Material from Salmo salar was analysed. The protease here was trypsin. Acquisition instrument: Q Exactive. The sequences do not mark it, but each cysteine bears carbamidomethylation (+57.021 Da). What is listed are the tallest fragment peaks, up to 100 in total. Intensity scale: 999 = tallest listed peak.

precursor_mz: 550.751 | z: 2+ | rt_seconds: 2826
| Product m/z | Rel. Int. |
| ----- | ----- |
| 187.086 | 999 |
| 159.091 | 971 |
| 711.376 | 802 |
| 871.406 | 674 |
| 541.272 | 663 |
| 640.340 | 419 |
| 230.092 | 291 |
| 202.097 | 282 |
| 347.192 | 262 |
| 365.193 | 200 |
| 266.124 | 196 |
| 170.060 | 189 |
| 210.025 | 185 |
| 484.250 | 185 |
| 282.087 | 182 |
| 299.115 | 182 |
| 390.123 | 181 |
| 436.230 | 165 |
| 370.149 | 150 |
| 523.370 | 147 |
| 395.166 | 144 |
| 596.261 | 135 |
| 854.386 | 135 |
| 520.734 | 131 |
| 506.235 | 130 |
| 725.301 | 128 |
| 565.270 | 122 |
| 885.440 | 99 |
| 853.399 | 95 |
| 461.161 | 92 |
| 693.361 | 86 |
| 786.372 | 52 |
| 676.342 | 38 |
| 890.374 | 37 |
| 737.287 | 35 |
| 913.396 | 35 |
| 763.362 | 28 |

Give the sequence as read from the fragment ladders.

Precursor m/z 550.751, charge 2+, neutral mass 1099.487 Da.

From the C-terminus, the y series, with water plus one proton (19.018) as its origin:
y(n) 347.192: +328.174 = residues not identified by this step
y(n) 484.250: +137.058 = H
y(n) 541.272: +57.022 = G
y(n) 640.340: +99.068 = V
y(n) 711.376: +71.036 = A
y(n) 871.406: +160.030 = C(+57.02)
How far from the last y ion to MH+? 229.09 = a gap (could be D + N, or Q + T, in either order)

Series: b; read from: N-terminus; start: a proton (1.007):
b(n) 230.092: +229.085 = a gap (could be D + N, in either order)
b(n) 390.123: +160.031 = C(+57.02)
b(n) 461.161: +71.038 = A

Putting the steps together: [gap 229.085]CAVGH[gap 328.174]. This is not a full sequence.

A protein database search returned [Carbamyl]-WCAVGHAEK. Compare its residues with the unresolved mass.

229.085 Da is [Carbamyl]-W, whose residues add up to 229.085.
328.174 Da is AEK, whose residues add up to 328.175.
Calculated mass 1099.487 Da; observed 1099.487 Da.

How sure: fairly high
Fragment ions:
mz,ion
347.192,y3
484.250,y4
541.272,y5
640.340,y6
711.376,y7
871.406,y8
230.092,b1
390.123,b2
461.161,b3
693.361,y7-H2O
853.399,y8-H2O
854.386,y8-NH3
202.097,a1
266.124,int(GHA)
365.193,int(AVGH)
395.166,int(GHAE)
159.091,Imm-W